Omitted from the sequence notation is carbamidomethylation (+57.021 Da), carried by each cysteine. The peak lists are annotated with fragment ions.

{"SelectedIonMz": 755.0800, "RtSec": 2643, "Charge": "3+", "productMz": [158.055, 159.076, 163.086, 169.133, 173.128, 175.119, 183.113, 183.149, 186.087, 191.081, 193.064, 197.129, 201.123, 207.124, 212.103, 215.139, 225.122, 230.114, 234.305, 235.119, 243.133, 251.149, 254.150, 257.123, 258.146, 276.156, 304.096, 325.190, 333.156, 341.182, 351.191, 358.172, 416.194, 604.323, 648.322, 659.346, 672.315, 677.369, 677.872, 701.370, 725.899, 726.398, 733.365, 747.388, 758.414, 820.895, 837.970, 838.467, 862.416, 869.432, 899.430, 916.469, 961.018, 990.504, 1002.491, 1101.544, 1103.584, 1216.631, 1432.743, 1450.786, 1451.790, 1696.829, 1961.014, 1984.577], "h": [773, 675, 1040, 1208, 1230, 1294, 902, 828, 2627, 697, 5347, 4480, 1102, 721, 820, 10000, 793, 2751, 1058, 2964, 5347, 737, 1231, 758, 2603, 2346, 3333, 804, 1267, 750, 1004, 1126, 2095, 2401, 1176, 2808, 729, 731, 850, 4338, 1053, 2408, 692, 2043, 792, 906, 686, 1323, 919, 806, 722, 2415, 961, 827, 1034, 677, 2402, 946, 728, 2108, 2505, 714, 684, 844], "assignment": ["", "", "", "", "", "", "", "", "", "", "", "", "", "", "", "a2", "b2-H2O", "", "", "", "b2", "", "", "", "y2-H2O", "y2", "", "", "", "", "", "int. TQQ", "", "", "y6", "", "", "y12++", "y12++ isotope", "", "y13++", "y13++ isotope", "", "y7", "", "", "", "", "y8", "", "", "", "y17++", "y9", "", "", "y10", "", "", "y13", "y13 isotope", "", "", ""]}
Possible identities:
  ELVTQQLPHLLKDVGSLDEK isolated at M+1	80%
  ELVTQQ[+0.9840]LPHLLKDVGSLDEK	5%
  ELVTQ[+0.9840]QLPHLLKDVGSLDEK	5%
Protein match: Protein S100-A13 (S100A13, Q99584); Location: 40-59; Observed mass: 2262.218 Da (M+1 peak)

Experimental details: Biological source: Homo sapiens. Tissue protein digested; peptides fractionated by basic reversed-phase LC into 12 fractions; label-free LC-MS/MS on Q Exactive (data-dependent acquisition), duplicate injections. Conditions of this sample: material: lung tissue; clinical group: lung squamous cell carcinoma tumor; method: label-free LC-MS/MS, Q Exactive, basic reversed-phase fractionation; fraction: bRPLC fraction 03. Digestion of the proteins employed trypsin. For these spectra the fragmentation method was HCD.